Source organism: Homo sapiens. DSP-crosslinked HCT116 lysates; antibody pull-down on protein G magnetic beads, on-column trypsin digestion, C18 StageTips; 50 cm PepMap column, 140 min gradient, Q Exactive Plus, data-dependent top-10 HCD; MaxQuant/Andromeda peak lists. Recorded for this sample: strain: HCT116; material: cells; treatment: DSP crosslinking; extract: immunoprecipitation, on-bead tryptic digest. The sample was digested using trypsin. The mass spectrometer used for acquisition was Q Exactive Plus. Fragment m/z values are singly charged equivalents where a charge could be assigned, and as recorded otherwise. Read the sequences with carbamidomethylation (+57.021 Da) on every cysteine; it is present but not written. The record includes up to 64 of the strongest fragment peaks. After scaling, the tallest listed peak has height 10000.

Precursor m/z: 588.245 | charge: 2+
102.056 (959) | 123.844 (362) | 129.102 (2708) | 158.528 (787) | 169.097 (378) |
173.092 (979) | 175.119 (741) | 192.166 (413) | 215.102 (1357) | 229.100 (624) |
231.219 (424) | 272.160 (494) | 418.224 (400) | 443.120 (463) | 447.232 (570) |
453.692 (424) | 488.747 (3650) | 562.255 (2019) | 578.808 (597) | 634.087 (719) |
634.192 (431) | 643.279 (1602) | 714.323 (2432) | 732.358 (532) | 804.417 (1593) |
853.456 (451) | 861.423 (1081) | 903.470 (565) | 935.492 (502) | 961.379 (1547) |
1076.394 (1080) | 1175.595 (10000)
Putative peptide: VDSCASMYSR (99%)
PTMs: only the fixed ones
Elemental formula: C46H74N14O18S2
Calculated monoisotopic mass: 1174.4747 Da
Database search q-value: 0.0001
Protein: AP-3 complex subunit delta-1 (AP3D1, O14617)
Protein positions: 1100-1109
Labelled peaks: {"y1": 175.119, "b2": 215.102, "y5": 643.279, "y6": 714.323, "y8": 961.379, "y9": 1076.394}